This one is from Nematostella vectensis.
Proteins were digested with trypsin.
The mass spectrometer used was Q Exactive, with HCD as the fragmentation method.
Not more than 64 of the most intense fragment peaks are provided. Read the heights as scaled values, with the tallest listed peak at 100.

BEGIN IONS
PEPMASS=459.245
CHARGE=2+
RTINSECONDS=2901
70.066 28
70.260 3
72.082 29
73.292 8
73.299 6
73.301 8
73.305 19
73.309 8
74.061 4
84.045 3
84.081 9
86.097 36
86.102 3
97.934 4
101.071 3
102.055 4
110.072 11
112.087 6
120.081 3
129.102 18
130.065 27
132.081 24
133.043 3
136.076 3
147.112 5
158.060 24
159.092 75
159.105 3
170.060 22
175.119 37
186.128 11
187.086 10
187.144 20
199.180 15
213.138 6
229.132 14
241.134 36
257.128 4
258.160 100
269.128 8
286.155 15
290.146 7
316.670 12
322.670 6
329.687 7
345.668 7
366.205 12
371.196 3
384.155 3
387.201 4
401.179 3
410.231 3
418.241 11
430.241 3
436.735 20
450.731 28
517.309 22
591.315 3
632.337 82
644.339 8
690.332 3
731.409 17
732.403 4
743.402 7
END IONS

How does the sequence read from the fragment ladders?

Precursor (2+) at m/z 459.245: neutral mass 916.475 Da.

From the C-terminus, the y series, with water plus one proton (19.018) as its origin:
y1 175.119: +156.101 = R
y2 290.146: +115.027 = D
y3 418.241: +128.095 = K
y4 517.309: +99.068 = V
y5 632.337: +115.028 = D
y6 731.409: +99.072 = V
Beyond the last y ion, up to the whole peptide (MH+): 186.07 = W

b ladder from the N-terminus, baseline proton = 1.007:
b2 286.155: +285.148 = a gap that fits E + R, or V + W (order open)
b3 401.179: +115.024 = D

The sequence assigned to this spectrum is WVDVKDR, and its computed mass is 916.477 Da.

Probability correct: 0.99
Labelled peaks: 72.082 V immonium | 84.081 K-NH3 immonium | 112.087 R-NH3 immonium | 159.092 W immonium | 175.119 y1 | 258.160 a2 | 286.155 b2 | 290.146 y2 | 316.670 y5²⁺ | 366.205 y6²⁺ | 401.179 b3 | 418.241 y3 | 450.731 precursor-NH3²⁺ | 517.309 y4 | 632.337 y5 | 731.409 y6